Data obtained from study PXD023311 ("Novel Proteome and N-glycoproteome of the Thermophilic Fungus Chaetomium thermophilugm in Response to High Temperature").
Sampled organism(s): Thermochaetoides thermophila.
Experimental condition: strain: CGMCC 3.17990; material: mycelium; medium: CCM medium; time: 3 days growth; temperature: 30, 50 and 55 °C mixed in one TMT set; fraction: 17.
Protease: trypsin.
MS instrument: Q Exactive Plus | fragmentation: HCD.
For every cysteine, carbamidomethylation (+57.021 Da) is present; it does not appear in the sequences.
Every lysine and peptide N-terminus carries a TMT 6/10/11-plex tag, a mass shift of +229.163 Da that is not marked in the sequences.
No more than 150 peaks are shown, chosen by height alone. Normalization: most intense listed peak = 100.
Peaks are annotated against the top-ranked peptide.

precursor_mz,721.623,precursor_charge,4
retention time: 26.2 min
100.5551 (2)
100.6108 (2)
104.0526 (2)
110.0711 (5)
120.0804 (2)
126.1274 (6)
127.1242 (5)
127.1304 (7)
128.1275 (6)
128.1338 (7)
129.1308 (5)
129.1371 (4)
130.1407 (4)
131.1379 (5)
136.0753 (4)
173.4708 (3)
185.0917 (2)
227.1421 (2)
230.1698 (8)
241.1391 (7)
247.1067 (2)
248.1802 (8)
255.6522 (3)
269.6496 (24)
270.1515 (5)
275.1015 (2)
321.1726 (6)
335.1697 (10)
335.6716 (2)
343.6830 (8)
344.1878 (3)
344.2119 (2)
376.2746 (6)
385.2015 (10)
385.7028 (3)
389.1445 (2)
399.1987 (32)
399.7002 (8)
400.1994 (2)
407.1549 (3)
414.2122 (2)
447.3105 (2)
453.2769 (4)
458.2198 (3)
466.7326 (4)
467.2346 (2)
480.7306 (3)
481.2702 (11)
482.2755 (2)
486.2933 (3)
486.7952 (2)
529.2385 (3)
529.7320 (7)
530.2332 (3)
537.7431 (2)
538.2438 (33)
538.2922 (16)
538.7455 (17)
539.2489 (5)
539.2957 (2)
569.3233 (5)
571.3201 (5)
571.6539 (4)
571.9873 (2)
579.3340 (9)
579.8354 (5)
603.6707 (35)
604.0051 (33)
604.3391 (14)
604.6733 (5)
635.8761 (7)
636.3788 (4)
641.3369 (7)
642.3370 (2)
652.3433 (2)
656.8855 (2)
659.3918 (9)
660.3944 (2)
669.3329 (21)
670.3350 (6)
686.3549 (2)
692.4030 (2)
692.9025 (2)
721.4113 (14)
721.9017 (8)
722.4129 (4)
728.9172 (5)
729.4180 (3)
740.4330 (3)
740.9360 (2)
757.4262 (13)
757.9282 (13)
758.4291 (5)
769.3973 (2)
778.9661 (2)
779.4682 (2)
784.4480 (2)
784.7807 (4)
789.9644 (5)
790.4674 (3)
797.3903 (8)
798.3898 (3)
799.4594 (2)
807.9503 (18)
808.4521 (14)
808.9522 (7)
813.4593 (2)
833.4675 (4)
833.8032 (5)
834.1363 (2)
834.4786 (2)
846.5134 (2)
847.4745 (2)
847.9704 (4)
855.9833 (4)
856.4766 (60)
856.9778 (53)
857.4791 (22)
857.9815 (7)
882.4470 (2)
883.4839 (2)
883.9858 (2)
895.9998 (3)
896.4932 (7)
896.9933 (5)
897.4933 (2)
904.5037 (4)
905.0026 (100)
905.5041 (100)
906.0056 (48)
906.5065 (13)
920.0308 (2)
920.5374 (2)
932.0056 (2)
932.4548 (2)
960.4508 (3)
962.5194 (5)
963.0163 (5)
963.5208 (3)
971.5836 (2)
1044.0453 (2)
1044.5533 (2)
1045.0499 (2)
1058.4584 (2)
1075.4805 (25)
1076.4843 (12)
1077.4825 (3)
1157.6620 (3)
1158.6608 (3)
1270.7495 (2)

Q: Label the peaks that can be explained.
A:
| m/z | ion |
|---|---|
| 376.2746 | y(1) |
| 659.3918 | y(4) |
| 971.5836 | y(7) |
| 486.2933 | y(7)^2 |
| 1157.6620 | y(8) |
| 579.3340 | y(8)^2 |
| 1270.7495 | y(9) |
| 635.8761 | y(9)^2 |
| 728.9172 | y(10)^2 |
| 757.4262 | y(11)^2 |
| 807.9503 | y(12)^2 |
| 856.4766 | y(13)^2 |
| 571.3201 | y(13)^3 |
| 905.0026 | y(14)^2 |
| 603.6707 | y(14)^3 |
| 962.5194 | y(15)^2 |
| 1044.0453 | y(16)^2 |
| 344.2119 | b(2) |
| 481.2702 | b(3) |
| 241.1391 | b(3)^2 |
| 538.2922 | b(4) |
| 269.6496 | b(4)^2 |
| 669.3329 | b(5) |
| 335.1697 | b(5)^2 |
| 797.3903 | b(6) |
| 399.1987 | b(6)^2 |
| 960.4508 | b(7) |
| 480.7306 | b(7)^2 |
| 1075.4805 | b(8) |
| 538.2438 | b(8)^2 |
| 847.4745 | y(13)-18^2 |
| 847.9704 | y(13)-17^2 |
| 895.9998 | y(14)-18^2 |
| 896.4932 | y(14)-17^2 |
| 1058.4584 | b(8)-17 |
| 529.2385 | b(8)-18^2 |
| 529.7320 | b(8)-17^2 |
| 453.2769 | a(3) |
| 641.3369 | a(5) |
| 769.3973 | a(6) |
| 932.4548 | a(7) |
| 407.1549 | int. QYD |
| 652.3433 | int. PPTGWL |
| 104.0526 | Imm-M |
| 110.0711 | Imm-H |
| 136.0753 | Imm-Y |
| 230.1698 | cleaved tag |
| 126.1274 | reporter ion |
| 127.1242 | reporter ion |
| 127.1304 | reporter ion |
| 128.1275 | reporter ion |
| 128.1338 | reporter ion |
| 129.1308 | reporter ion |
| 129.1371 | reporter ion |
| 130.1407 | reporter ion |
| 131.1379 | reporter ion |
| 270.1515 | b(4)^2 M+1 |
| 335.6716 | b(5)^2 M+1 |
| 399.7002 | b(6)^2 M+1 |
| 400.1994 | b(6)^2 M+2 |
| 482.2755 | b(3) M+1 |
| 486.7952 | y(7)^2 M+1 |
| 530.2332 | b(8)-17^2 M+1 |
| 538.7455 | b(8)^2 M+1 |
| 539.2489 | b(8)^2 M+2 |
| 539.2957 | b(4) M+1 |
| 571.6539 | y(13)^3 M+1 |
| 571.9873 | y(13)^3 M+2 |
| 579.8354 | y(8)^2 M+1 |
| 604.0051 | y(14)^3 M+1 |
| 604.3391 | y(14)^3 M+2 |
| 604.6733 | y(14)^3 M+3 |
| 636.3788 | y(9)^2 M+1 |
| 642.3370 | a(5) M+1 |
| 660.3944 | y(4) M+1 |
| 670.3350 | b(5) M+1 |
| 729.4180 | y(10)^2 M+1 |
| 757.9282 | y(11)^2 M+1 |
| 758.4291 | y(11)^2 M+2 |
| 798.3898 | b(6) M+1 |
| 808.4521 | y(12)^2 M+1 |
| 808.9522 | y(12)^2 M+2 |
| 856.9778 | y(13)^2 M+1 |
| 857.4791 | y(13)^2 M+2 |
| 857.9815 | y(13)^2 M+3 |
| 896.9933 | y(14)-17^2 M+1 |
| 897.4933 | y(14)-17^2 M+2 |
| 905.5041 | y(14)^2 M+1 |
| 906.0056 | y(14)^2 M+2 |
| 906.5065 | y(14)^2 M+3 |
| 963.0163 | y(15)^2 M+1 |
| 963.5208 | y(15)^2 M+2 |
| 1044.5533 | y(16)^2 M+1 |
| 1045.0499 | y(16)^2 M+2 |
| 1076.4843 | b(8) M+1 |
| 1077.4825 | b(8) M+2 |
| 1158.6608 | y(8) M+1 |

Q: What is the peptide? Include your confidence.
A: GGHGMQYDPPTGWLWGVRPGEK
Probability correct: 0.99
Also possible: none found

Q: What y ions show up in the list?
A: y1, y4, y7, y8, y9, y10, y11, y12, y13, y14, y15 and y16.

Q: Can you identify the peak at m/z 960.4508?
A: That peak, m/z 960.4508, is b(7): the first 7 residues (GGHGMQY), charge 1+.

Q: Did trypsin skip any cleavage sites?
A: No site was missed.